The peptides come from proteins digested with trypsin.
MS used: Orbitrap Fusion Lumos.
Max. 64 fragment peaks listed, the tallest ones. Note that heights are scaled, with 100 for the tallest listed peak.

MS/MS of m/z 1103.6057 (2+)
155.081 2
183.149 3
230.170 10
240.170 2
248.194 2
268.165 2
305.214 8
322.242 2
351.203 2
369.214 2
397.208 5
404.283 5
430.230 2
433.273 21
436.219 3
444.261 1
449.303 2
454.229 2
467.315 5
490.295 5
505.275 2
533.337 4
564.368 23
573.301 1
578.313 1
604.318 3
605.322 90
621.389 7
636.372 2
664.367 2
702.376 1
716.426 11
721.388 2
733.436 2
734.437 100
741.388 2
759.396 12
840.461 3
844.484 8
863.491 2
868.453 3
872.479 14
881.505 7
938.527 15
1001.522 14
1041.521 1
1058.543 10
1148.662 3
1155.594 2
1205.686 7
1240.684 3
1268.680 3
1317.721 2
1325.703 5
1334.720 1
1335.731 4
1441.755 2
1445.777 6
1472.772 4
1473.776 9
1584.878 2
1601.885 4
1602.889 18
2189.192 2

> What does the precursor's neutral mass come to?
The value is 2205.197 Da, the product of (m/z − 1.00728) and 2.

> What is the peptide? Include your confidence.
- (tmtpro)-QGDPGIEGPIGFP(ox)GP(ox)K(tmtpro)	strong, 90%

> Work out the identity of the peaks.
564.368 = y2 | 621.389 = y3 | 734.437 = y4 | 881.505 = y5 | 938.527 = y6 | 1148.662 = y8 | 1205.686 = y9 | 1334.720 = y10 | 1601.885 = y13 | 433.273 = b1 | 490.295 = b2 | 605.322 = b3 | 702.376 = b4 | 759.396 = b5 | 872.479 = b6 | 1001.522 = b7 | 1058.543 = b8 | 1155.594 = b9 | 1268.680 = b10 | 1325.703 = b11 | 1472.772 = b12 | 716.426 = y4-18 | 741.388 = b5-18 | 1041.521 = b8-17 | 844.484 = a6 | 1240.684 = a10 | 155.081 = internal PG | 268.165 = internal PGI | 397.208 = internal PGIE | 454.229 = internal PGIEG | 305.214 = tag ion

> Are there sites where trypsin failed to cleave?
Missed cleavages: none.

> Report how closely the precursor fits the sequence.
Calc. m/z 1103.6036, error +1.9 ppm.

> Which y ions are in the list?
y2, y3, y4, y5, y6, y8, y9, y10 and y13.